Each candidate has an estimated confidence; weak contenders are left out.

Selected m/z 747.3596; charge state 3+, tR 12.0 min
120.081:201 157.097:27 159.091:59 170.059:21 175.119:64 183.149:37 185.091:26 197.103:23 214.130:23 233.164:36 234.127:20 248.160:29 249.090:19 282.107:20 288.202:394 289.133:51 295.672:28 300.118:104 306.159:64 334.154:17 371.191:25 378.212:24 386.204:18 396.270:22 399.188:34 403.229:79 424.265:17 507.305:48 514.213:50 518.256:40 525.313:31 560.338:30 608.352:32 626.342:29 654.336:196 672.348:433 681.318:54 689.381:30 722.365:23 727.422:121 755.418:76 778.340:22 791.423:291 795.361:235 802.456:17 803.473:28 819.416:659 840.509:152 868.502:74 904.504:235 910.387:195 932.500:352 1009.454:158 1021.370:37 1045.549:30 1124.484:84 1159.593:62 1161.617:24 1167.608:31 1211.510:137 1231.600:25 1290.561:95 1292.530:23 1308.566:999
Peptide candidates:
1. GRPITM[+15.9949]FIPSDVDNYDDIR, probability 99%
Modified residues: oxidation on M6
Molecular formula: C97H150N26O33S
Precursor mass error: -0.4 ppm
Intensity explained: 85%
Assignments:
175.12	y1
288.20	y2
403.23	y3
518.26	y4
681.32	y5
795.36	y6
910.39	y7
1009.45	y8
1124.48	y9
1211.51	y10
1308.57	y11
214.13	b2
424.27	b4
525.31	b5
672.35	b6
819.42	b7
932.50	b8
1231.60	b11
386.20	y3-NH3
778.34	y6-NH3
1290.56	y11-H2O
197.10	b2-NH3
507.31	b5-H2O
608.35	b6-CH4SO
654.34	b6-H2O
755.42	b7-CH4SO
868.50	b8-CH4SO
1167.61	b11-CH4SO
396.27	a4
791.42	a7
904.50	a8
157.10	internal-PS-CO
185.09	internal-PS
249.09	internal-TM[+15.9949]
282.11	internal-PSD-H2O
300.12	internal-PSD
399.19	internal-PSDV
514.21	internal-PSDVD
120.08	immonium F

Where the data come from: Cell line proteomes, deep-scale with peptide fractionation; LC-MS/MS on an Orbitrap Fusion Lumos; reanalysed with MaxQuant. Proteins were subjected to digestion with trypsin. Data acquired on Orbitrap Fusion Lumos.